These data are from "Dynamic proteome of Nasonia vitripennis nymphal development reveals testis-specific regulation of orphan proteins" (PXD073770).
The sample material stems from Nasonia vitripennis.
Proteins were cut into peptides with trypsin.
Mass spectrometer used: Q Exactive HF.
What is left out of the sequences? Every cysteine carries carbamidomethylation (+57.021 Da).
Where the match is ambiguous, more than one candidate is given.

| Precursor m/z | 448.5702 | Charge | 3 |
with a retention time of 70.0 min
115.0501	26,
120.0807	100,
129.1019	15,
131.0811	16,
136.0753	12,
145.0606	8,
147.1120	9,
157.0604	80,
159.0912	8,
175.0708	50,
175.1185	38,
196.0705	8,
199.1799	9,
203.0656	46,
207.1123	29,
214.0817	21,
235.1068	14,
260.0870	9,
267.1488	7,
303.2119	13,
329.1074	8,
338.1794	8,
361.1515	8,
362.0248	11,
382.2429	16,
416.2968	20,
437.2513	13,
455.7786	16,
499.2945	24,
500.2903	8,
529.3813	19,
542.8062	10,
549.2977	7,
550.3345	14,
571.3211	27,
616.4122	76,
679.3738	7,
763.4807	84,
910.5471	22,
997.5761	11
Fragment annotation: 120.0807 [imm. F]; 145.0606 [internal GS]; 175.0708 [a2]; 175.1185 [y1]; 203.0656 [b2]; 207.1123 [internal SF-CO]; 235.1068 [internal SF]; 260.0870 [b3]; 303.2119 [y2]; 329.1074 [b4-H2O]; 382.2429 [y6^2]; 416.2968 [y3]; 455.7786 [y7^2]; 499.2945 [y8^2]; 529.3813 [y4]; 542.8062 [y9^2]; 571.3211 [y10^2]; 616.4122 [y5]; 763.4807 [y6]; 910.5471 [y7]; 997.5761 [y8]
Proposed sequence: SDGSSFFSLLKR (confidence 99%)
Theoretical neutral mass: 1342.6881 Da; Source protein: Ebony (100679908, A0A7M7GEG5); Location: 18-29; Measured neutral mass: 1342.689 Da; Residues whose order the peaks leave open: S1-D2